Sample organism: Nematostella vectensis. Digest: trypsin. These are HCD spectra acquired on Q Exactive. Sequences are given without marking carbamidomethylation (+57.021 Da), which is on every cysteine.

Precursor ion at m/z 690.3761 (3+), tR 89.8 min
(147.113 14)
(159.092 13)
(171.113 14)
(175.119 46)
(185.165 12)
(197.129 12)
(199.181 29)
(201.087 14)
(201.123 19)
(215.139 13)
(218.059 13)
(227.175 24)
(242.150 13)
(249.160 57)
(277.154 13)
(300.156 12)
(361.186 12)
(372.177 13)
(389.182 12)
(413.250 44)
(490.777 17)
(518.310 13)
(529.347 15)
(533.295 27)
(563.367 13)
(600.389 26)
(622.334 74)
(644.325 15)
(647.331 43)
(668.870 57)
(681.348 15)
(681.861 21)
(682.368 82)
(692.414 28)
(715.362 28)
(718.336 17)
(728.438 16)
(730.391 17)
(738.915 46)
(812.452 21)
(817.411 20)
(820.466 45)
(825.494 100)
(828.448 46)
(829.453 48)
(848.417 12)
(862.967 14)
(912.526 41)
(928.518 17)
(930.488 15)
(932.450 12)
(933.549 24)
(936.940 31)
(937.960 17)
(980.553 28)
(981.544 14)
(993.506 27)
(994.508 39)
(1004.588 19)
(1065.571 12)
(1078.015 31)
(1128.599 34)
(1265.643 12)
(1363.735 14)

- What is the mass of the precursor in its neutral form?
  2068.106 Da. Working: subtract the proton mass 1.00728 from the m/z, then multiply by 3.

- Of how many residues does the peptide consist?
  19 amino acid residues.

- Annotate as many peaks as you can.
  y1 +R = 175.119, y4 +LQL = 529.347, y5 +A = 600.389, y6 +Q = 728.438, y7 +P = 825.494, y7++ = 413.250, y8 +S = 912.526, y10 +SE = 1128.599, b7 = 715.362, b8 +I = 828.448, b8 iso1 = 829.453

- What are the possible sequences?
  ALKEASDIISESPQALQLR
Est. probability: 99%